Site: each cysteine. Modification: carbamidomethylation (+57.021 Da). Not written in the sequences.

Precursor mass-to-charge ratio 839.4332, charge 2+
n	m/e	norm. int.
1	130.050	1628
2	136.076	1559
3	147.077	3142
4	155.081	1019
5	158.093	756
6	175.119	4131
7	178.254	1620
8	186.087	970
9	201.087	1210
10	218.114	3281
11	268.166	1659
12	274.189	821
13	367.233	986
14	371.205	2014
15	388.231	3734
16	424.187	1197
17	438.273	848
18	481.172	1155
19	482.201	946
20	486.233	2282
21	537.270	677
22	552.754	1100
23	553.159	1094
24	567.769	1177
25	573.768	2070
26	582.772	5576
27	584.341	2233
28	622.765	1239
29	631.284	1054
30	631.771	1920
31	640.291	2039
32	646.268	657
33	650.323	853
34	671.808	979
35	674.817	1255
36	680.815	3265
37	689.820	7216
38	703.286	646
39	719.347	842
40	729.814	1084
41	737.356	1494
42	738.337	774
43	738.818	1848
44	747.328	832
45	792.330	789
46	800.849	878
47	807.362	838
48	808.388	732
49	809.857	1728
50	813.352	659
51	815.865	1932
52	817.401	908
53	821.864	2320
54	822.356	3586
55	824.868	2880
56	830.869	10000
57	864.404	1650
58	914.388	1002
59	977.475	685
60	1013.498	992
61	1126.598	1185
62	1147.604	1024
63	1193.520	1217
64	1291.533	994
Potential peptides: {"EAANPYYLATPGIVAQ": "35%"}
Explained peaks: 130.05 y1-NH3; 136.08 immonium Y; 147.08 y1; 201.09 b2; 218.11 y2; 584.34 y6; 792.33 b7-NH3

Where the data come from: Source species: Moorella thermoacetica ATCC 39073. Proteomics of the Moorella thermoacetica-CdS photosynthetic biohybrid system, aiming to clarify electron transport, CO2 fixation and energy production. Sample conditions: strain: ATCC 39073. The protease used was trypsin. Instrument: Orbitrap Fusion Lumos; fragmentation: HCD.